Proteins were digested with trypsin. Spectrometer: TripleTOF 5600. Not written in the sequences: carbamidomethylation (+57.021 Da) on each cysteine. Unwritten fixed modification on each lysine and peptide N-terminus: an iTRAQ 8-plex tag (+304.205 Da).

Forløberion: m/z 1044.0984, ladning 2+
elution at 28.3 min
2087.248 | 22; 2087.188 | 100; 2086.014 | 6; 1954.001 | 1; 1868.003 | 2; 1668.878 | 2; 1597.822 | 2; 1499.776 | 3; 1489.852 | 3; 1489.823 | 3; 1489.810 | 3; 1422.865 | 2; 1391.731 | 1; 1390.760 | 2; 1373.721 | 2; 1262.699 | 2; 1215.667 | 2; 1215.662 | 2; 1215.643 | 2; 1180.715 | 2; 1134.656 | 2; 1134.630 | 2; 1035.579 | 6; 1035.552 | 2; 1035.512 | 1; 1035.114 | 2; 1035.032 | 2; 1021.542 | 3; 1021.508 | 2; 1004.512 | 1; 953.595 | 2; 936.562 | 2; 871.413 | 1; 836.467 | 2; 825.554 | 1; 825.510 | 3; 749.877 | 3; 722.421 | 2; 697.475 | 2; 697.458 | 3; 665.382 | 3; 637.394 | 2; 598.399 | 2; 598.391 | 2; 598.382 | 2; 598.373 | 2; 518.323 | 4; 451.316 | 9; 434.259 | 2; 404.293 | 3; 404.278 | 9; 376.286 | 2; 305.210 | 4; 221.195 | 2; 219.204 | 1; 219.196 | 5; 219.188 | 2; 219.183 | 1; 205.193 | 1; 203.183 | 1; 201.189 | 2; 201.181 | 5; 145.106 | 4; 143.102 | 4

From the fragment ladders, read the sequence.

The neutral mass of the precursor (m/z 1044.0984, 2+) is 2086.182 Da.

Series: y; read from: C-terminus; start: water plus a proton (19.018):
y1 451.316: +432.298 = K(+304.21)
y2 598.391: +147.075 = F
y3 697.458: +99.067 = V
y? 825.510: +128.052 = a gap consistent with Q, or A + G
y? 1180.715: +355.205 = an unresolved gap
Delta mass, final y ion to intact peptide (MH+): 906.47 = an unresolved gap

Reading from the N-terminal end, the b series starts at a proton (1.007):
b1 404.278: +403.271 = V with the terminal +304.21
b2 518.323: +114.045 = N
b3 665.382: +147.059 = F
b4 722.421: +57.039 = G
b5 836.467: +114.046 = N
b7 1021.542: +185.075 = a gap consistent with A + N, or G + Q
b8 1134.630: +113.088 = L/I
b9 1262.699: +128.069 = Q
b? 1390.760: +128.061 = a gap consistent with Q, or A + G
b? 1489.810: +99.050 = V
End of the b ladder to MH+ - H2O: 579.37 = a gap consistent with F + K(+304.21)

The complement of y 1180.715 lies 71.01 from b 836.467: A
The complement of y 1180.715 lies 114.06 from b 1021.542: N

Partial sequence: VNFGNANLQ<gap 128.061>VFK. L = Leu or Ile.

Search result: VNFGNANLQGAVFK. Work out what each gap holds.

GA accounts for the 128.061 gap (calc. 128.059).
The whole peptide comes to 2086.178 Da, against 2086.182 measured.

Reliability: firm
Fragment assignments:
ion	m/z
a1	376.286
b1	404.278
y1	451.316
b2	518.323
y2	598.391
a3	637.394
b3	665.382
y3	697.458
b4	722.421
y5	825.510
b5	836.467
y6-NH3	936.562
y6	953.595
b7-NH3	1004.512
b7	1021.542
p-H2O^2	1035.114
p-NH3^2	1035.579
b8	1134.630
y8	1180.715
b9	1262.699
b11-NH3	1373.721
b11	1390.760
b12	1489.810
p	2087.188